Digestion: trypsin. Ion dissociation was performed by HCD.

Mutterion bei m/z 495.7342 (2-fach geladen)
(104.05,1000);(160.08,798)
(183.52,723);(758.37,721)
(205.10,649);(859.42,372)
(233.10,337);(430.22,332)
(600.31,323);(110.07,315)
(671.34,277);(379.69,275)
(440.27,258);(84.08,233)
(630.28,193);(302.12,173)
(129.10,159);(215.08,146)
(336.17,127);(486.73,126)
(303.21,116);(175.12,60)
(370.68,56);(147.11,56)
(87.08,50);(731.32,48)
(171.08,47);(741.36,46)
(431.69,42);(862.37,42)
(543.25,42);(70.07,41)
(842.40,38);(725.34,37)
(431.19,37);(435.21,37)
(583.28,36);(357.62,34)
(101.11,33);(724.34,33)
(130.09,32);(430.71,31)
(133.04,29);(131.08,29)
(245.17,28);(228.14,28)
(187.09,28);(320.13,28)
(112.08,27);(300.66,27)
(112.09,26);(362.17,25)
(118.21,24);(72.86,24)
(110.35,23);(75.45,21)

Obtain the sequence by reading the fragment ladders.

A neutral mass of 989.454 Da follows from the precursor at m/z 495.7342 with charge 2+.

Here is the y series, read from the C-terminus and starting from water plus a proton (19.018):
y1 147.11: +128.09 = K
y2 303.21: +156.10 = R
y3 440.27: +137.06 = H
y4 600.31: +160.04 = C(+57.02)
y5 671.34: +71.03 = A
y6 758.37: +87.03 = S
y7 859.42: +101.05 = T
What remains between the final y ion and the whole peptide (MH+)? 131.04 = M

b ions in order from the N-terminus, measured from a proton (1.007):
b2 233.10: +232.09 = possibly M + T
b3 320.13: +87.03 = S

So the match is MTSAC[+57.0215]HRK, and its mass works out to 989.454 Da.

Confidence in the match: very high, 99%
Interpreted peaks: [(84.08, "imm(K-NH3)"), (101.11, "imm(K)"), (104.05, "imm(M)"), (110.07, "imm(H)"), (112.09, "imm(R-NH3)"), (129.10, "y(1)-H2O"), (130.09, "y(1)-NH3"), (133.04, "imm(C(cam))"), (147.11, "y(1)"), (205.10, "a(2)"), (215.08, "b(2)-H2O"), (233.10, "b(2)"), (300.66, "y(4) 2+"), (302.12, "b(3)-H2O"), (303.21, "y(2)"), (320.13, "b(3)"), (336.17, "y(5) 2+"), (370.68, "y(6)-H2O 2+"), (379.69, "y(6) 2+"), (430.22, "y(7) 2+"), (440.27, "y(3)"), (486.73, "p-H2O 2+"), (583.28, "y(4)-NH3"), (600.31, "y(4)"), (671.34, "y(5)"), (758.37, "y(6)"), (842.40, "y(7)-NH3"), (859.42, "y(7)")]